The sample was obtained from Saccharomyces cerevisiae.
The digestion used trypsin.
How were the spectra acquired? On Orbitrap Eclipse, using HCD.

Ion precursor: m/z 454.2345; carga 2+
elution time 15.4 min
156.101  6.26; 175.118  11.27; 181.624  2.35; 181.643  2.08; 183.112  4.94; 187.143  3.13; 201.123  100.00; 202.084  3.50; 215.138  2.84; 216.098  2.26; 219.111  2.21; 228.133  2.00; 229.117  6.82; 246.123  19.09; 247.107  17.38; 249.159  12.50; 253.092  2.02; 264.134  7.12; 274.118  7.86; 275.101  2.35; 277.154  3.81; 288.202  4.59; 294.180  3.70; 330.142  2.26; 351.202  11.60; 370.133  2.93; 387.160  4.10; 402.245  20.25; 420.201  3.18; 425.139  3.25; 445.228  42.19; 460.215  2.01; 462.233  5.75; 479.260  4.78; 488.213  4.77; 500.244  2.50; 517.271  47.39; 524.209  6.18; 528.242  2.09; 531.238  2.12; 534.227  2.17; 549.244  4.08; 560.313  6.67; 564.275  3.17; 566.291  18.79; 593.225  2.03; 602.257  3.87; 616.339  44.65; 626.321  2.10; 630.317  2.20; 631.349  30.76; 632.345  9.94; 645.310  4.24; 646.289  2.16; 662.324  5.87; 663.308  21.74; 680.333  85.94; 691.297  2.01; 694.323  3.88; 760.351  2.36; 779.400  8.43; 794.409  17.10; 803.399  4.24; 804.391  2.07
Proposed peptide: QYVDNIR
ID confidence: 0.99
Monoisotopic mass: 906.4559 Da
Error: -1.6 ppm
Species: Saccharomyces cerevisiae
Stretches of unproven order: none
Annotated peaks: 175.118 -> y1 | 288.202 -> y2 | 402.245 -> y3 | 517.271 -> y4 | 616.339 -> y5 | 779.400 -> y6 | 500.244 -> y4-NH3 | 274.118 -> b2-H2O | 275.101 -> b2-NH3 | 488.213 -> b4-H2O | 602.257 -> b5-H2O | 264.134 -> a2 | 445.228 -> precursor-H2O++
Probably mixed in: DINSQGFK (2+), giving 229.117 -> b2 | 294.180 -> y2 | 351.202 -> y3 | 479.260 -> y4 | 566.291 -> y5 | 680.333 -> y6